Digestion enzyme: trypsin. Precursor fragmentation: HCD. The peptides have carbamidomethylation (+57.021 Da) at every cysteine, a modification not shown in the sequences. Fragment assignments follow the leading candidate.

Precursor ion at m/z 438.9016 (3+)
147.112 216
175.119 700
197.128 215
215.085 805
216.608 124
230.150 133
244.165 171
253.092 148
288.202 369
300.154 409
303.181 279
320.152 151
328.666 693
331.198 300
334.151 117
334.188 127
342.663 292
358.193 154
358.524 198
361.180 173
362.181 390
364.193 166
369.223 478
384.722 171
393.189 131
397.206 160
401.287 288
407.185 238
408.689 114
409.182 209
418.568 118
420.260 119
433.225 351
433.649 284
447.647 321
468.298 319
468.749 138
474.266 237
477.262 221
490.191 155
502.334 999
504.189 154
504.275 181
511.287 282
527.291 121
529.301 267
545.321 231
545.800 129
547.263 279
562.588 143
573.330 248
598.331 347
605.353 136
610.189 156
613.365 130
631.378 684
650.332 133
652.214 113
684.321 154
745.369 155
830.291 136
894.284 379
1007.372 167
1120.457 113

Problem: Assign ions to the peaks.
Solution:
y_1	175.119
y_2	288.202
y_3	401.287
y_4	502.334
y_5	631.378
y_6²⁺	384.722
y_8²⁺	477.262
y_9³⁺	364.193
b_3	362.181
b_4	433.225
b_5	547.263
b_6	684.321
b_6²⁺	342.663
b_7²⁺	407.185
y_5-H2O	613.365
y_8-NH3²⁺	468.749
b_6-NH3²⁺	334.151
a_2	197.128
a_3	334.188

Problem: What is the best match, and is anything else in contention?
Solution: {"[Gln->pyro-Glu]-QIHANHETLLR": "99%"}